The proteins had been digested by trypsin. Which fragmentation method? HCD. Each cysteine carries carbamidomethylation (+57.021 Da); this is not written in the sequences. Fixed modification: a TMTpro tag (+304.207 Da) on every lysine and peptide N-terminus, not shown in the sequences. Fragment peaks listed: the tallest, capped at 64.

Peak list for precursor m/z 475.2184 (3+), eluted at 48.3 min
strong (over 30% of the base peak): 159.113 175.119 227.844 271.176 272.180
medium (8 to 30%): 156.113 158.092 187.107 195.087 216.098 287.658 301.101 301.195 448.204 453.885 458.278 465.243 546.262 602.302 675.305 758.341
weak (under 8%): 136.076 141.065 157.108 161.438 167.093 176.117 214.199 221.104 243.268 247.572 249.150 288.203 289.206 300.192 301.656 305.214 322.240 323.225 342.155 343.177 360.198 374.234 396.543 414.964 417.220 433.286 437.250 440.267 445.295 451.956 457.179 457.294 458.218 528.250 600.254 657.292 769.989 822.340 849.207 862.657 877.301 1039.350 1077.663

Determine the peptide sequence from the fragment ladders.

The precursor has m/z 475.2184 and charge 3+, which gives a neutral mass of 1422.633 Da.

y series | from C-terminus | start H2O + H+ (19.018):
y1 175.119: +156.101 = R
y3 417.220: +242.101 = a gap that fits N + Q (order open)
y4 546.262: +129.042 = E
y5 675.305: +129.043 = E
y6 822.340: +147.035 = M(+15.99)
From the final y ion to the full peptide (MH+): 601.30 = a gap that fits C(+57.02) + H, after taking off the terminal +304.21 (order open)

b ions, from the N-terminus, starting at a proton (1.007):
b1 465.243: +464.236 = C(+57.02) with the terminal +304.21
b2 602.302: +137.059 = H

Sequence with mass gaps: CHM(+15.99)EE[242.101 Da]R.

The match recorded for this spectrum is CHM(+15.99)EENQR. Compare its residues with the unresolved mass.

The gap of 242.101 is NQ, calculated 242.102.
Its calculated mass is 1422.630 Da, and the precursor gives 1422.633.

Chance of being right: 99%
What each peak is:
y1-H2O 157.108
y1-NH3 158.092
y1 175.119
b2++ 301.656
cleaved tag 305.214
y3 417.220
a1 437.250
parent-CH4SO+++ 453.885
b1 465.243
y4-H2O 528.250
y4 546.262
b2 602.302
y5-H2O 657.292
y5 675.305
y6-CH4SO 758.341
y6 822.340